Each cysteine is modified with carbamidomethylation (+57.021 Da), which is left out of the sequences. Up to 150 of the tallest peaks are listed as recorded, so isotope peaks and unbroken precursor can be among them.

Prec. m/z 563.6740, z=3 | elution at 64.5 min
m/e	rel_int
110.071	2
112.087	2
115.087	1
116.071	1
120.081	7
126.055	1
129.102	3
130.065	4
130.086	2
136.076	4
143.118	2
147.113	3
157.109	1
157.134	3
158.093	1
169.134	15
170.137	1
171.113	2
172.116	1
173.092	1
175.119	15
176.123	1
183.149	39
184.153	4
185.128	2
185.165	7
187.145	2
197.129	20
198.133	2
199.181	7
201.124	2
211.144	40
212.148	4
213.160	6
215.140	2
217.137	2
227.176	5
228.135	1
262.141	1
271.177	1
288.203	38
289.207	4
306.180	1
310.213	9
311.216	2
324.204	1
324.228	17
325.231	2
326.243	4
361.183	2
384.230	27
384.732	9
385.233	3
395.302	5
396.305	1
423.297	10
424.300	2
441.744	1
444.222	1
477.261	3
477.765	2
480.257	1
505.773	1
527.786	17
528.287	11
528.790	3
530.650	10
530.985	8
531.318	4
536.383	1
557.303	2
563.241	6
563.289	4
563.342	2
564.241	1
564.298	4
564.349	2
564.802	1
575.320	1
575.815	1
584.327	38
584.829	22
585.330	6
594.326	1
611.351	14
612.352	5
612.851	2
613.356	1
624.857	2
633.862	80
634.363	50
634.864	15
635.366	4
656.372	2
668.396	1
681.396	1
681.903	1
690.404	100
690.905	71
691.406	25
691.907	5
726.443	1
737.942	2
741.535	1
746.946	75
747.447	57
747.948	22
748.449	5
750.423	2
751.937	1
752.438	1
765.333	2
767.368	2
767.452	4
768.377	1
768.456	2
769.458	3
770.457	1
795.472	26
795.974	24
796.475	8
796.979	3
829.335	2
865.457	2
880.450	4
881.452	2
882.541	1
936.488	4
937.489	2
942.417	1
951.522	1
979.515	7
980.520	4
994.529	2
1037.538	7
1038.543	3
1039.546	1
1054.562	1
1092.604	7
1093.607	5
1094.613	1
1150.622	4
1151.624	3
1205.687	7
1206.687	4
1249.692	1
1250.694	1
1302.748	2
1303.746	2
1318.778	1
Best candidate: VPLIVLTADRPPELR
Estimated confidence: 0.99
Calculated mass: 1687.9985 Da
Precursor error: +1.0 ppm
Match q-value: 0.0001
Protein match: 2-succinyl-5-enolpyruvyl-6-hydroxy-3-cyclohexene-1-carboxylate synthase (menD, A0A857DJL2)
Protein positions: 97-111
Neutral mass: 1688.000 Da
Peak identities:
112.087 → immonium R-17
157.109 → y1-18
158.093 → y1-17
169.134 → a2
170.137 → a2 isotope
173.092 → internal TA
175.119 → y1
176.123 → y1 isotope
183.149 → internal PL-28
184.153 → internal PL-28 isotope
185.165 → internal IV-28
187.145 → internal LT-28
197.129 → b2
198.133 → b2 isotope
199.181 → internal LI-28
211.144 → internal PL
212.148 → internal PL isotope
213.160 → internal IV
215.140 → internal LT
227.176 → internal LI
271.177 → y2-17
288.203 → y2
289.207 → y2 isotope
306.180 → y5^2
310.213 → b3
311.216 → b3 isotope
324.228 → internal PLI
325.231 → internal PLI isotope
326.243 → internal LIV
384.230 → y6^2
384.732 → y6^2 isotope
385.233 → y6^2 2nd isotope
395.302 → a4
396.305 → a4 isotope
423.297 → b4
424.300 → b4 isotope
441.744 → y7^2
444.222 → internal TADR
477.261 → y8^2
477.765 → y8^2 isotope
480.257 → internal RPPE
527.786 → y9^2
528.287 → y9^2 isotope
528.790 → y9^2 2nd isotope
530.650 → y14^3
530.985 → y14^3 isotope
531.318 → y14^3 2nd isotope
536.383 → internal PLIVL
575.320 → y10-18^2
575.815 → y10-17^2
584.327 → y10^2
584.829 → y10^2 isotope
585.330 → y10^2 2nd isotope
594.326 → y5-17
611.351 → y5
612.352 → y5 isotope
613.356 → y5 2nd isotope
624.857 → y11-18^2
633.862 → y11^2
634.363 → y11^2 isotope
634.864 → y11^2 2nd isotope
635.366 → y11^2 3rd isotope
681.396 → y12-18^2
681.903 → y12-18^2 isotope
690.404 → y12^2
690.905 → y12^2 isotope
691.406 → y12^2 2nd isotope
691.907 → y12^2 3rd isotope
737.942 → y13-18^2
746.946 → y13^2
747.447 → y13^2 isotope
747.948 → y13^2 2nd isotope
748.449 → y13^2 3rd isotope
750.423 → y6-17
767.452 → y6
768.456 → y6 isotope
795.472 → y14^2
795.974 → y14^2 isotope
796.475 → y14^2 2nd isotope
796.979 → y14^2 3rd isotope
865.457 → y7-17
936.488 → y8-17
937.489 → y8-17 isotope
1037.538 → y9-17
1038.543 → y9-17 isotope
1039.546 → y9-17 2nd isotope
1054.562 → y9
1150.622 → y10-17
1151.624 → y10-17 isotope
1249.692 → y11-17
1250.694 → y11-17 isotope

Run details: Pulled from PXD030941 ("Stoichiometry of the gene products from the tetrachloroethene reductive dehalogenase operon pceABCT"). Organism: Dehalobacter restrictus. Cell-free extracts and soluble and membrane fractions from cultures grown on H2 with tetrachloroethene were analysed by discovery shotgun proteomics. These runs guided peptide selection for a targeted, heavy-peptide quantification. The enzyme used for digestion was trypsin. Precursors were fragmented using HCD; instrument: Orbitrap Exploris 480.